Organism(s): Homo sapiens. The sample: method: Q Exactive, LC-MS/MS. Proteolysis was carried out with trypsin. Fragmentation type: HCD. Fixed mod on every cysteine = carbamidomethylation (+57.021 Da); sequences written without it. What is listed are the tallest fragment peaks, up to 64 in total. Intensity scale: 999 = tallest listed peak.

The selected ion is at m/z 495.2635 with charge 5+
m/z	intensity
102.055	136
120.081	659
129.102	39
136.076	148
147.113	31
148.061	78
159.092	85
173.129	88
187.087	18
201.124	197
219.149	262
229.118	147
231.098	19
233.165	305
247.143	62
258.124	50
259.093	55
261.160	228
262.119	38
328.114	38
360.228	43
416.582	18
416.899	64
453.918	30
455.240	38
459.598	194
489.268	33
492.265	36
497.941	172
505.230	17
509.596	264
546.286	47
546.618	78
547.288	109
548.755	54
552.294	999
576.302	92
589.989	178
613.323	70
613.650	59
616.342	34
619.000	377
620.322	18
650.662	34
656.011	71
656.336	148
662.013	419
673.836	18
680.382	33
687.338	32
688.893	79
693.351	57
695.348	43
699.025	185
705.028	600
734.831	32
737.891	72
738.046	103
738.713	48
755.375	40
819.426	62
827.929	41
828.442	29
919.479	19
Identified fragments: 552.294 [y13^3] | 120.081 [imm F] | 705.028 [y17^3] | 662.013 [y16^3] | 619.000 [y15^3] | 233.165 [a2] | 219.149 [internal FV-CO] | 261.160 [b2] | 201.124 [y2-NH3] | 459.598 [y11^3] | 589.989 [y14^3] | 497.941 [y12^3] | 136.076 [imm Y] | 229.118 [internal VE] | 102.055 [imm E] | 738.046 [y18^3] | 688.893 [y11^2] | 737.891 [y12-NH3^2] | 247.143 [internal FV] | 819.426 [y13-NH3^2] | 259.093 [internal EE] | 360.228 [b3] | 827.929 [y13^2] | 129.102 [y1-H2O] | 489.268 [b4] | 680.382 [y11-NH3^2] | 687.338 [b6-H2O] | 147.113 [y1] | 231.098 [internal EE-CO] | 919.479 [y15-NH3^2] | 416.582 [y10^3] | 505.230 [internal FVEE]
Shortlist:
1. IFVEESIYDEFVRRSVERAK (prob. 99%)
Modifications: none
Elemental formula: C111H174N30O34
Backbone bonds with an ion: 10 of 19
Neutral mass: 2471.281 Da